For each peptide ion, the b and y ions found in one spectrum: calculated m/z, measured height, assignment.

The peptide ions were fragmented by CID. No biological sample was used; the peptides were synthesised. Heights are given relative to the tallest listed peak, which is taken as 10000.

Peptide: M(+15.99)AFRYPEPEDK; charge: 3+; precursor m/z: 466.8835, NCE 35
147.1128 300 (y1) | 219.0798 1100 (b2) | 244.6212 1700 (y4++) | 261.6283 200 (b4++)
262.1397 2300 (y2) | 343.1600 800 (b5++) | 357.6689 2000 (y6++) | 366.1482 200 (b3)
391.1823 600 (y3) | 439.2005 1700 (y7++) | 456.2076 3799 (b7++) | 488.2351 5498 (y4)
504.7340 500 (b8++) | 517.2511 1300 (y8++) | 522.2493 400 (b4) | 569.2553 2200 (b9++)
590.7853 10000 (y9++) | 617.2777 600 (y5) | 626.7688 3701 (b10++) | 685.3126 1200 (b5)
714.3304 1000 (y6) | 911.4080 900 (b7)

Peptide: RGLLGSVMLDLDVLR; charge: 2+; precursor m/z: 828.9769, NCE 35
387.2714 3701 (y3) | 440.2980 200 (b4) | 464.2758 100 (b9++) | 502.2984 200 (y4)
521.7893 100 (b10++) | 578.3314 100 (b11++) | 580.8208 100 (y10++) | 584.3515 200 (b6)
615.3824 7300 (y5) | 635.8448 300 (b12++) | 665.8736 100 (y12++) | 683.4199 600 (b7)
685.3790 100 (b13++) | 730.4094 400 (y6) | 741.9211 200 (b14++) | 750.9263 100 (y14++)
814.4604 700 (b8) | 843.4935 100 (y7) | 927.5444 600 (b9) | 974.5339 400 (y8)
1042.5714 10000 (b10) | 1073.6023 200 (y9) | 1155.6554 400 (b11) | 1160.6344 300 (y10)
1217.6559 400 (y11) | 1270.6824 6099 (b12) | 1369.7509 700 (b13) | 1443.8240 200 (y13)
1482.8348 1100 (b14) | 1500.8455 700 (y14)

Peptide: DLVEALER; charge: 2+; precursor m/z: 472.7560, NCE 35
175.1190 800 (y1) | 229.1183 4900 (b2) | 244.6450 100 (y4++) | 304.1616 1400 (y2)
328.1867 3601 (b3) | 358.7005 2300 (y6++) | 415.2425 300 (y7++) | 417.2456 1600 (y3)
457.2293 1600 (b4) | 488.2827 2600 (y4) | 528.2664 1200 (b5) | 617.3253 10000 (y5)
641.3505 1000 (b6) | 716.3937 7998 (y6) | 770.3931 600 (b7)

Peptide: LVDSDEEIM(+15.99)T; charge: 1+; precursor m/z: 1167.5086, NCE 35
380.1850 200 (y3) | 530.2457 400 (b5) | 638.2701 300 (y5) | 659.2883 700 (b6)
753.2971 100 (y6) | 788.3309 5200 (b7) | 840.3292 400 (y7) | 901.4149 10000 (b8)
955.3561 700 (y8) | 1048.4503 9302 (b9) | 1054.4244 100 (y9)

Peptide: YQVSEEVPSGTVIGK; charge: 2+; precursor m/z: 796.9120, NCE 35
292.1292 1899 (b2) | 317.2183 300 (y3) | 331.1976 100 (y7++) | 379.7240 200 (y8++)
391.1976 800 (b3) | 416.2867 300 (y4) | 478.2296 500 (b4) | 493.7795 400 (y10++)
517.3344 100 (y5) | 558.3008 100 (y11++) | 574.3559 300 (y6) | 601.8168 700 (y12++)
607.2722 1500 (b5) | 651.3510 1700 (y13++) | 661.3879 500 (y7) | 715.3803 300 (y14++)
736.3148 900 (b6) | 758.4407 10000 (y8) | 835.3832 3301 (b7) | 857.5091 1801 (y9)
932.4360 300 (b8) | 986.5517 1700 (y10) | 1019.4680 300 (b9) | 1076.4895 200 (b10)
1115.5942 800 (y11) | 1177.5371 200 (b11) | 1202.6263 3501 (y12) | 1276.6056 400 (b12)
1301.6947 1801 (y13) | 1389.6897 800 (b13) | 1446.7111 300 (b14)

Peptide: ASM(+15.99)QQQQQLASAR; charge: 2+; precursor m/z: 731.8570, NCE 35
246.1561 1700 (y2) | 306.1118 500 (b3) | 323.1876 200 (y6++) | 333.1881 10000 (y3)
387.2169 200 (y7++) | 404.2252 9302 (y4) | 434.1704 1100 (b4) | 451.2462 200 (y8++)
517.3093 6001 (y5) | 562.2290 2300 (b5) | 579.3047 500 (y10++) | 645.3679 4700 (y6)
652.8224 5098 (y11++) | 690.2875 2600 (b6) | 696.3384 1100 (y12++) | 773.4265 5298 (y7)
818.3461 2100 (b7) | 901.4850 6401 (y8) | 946.4047 2500 (b8) | 1029.5436 3501 (y9)
1059.4888 5000 (b9) | 1130.5259 7500 (b10) | 1157.6022 2300 (y10) | 1217.5579 2100 (b11)
1288.5950 1400 (b12)

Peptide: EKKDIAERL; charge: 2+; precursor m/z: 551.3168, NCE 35
288.2030 1666 (y2) | 417.2456 1666 (y3) | 422.7480 5000 (y7++) | 485.7694 6665 (b8++)
486.7955 10000 (y8++) | 488.2827 5000 (y4) | 601.3668 5000 (y5) | 716.3937 6665 (y6)
844.4887 8335 (y7)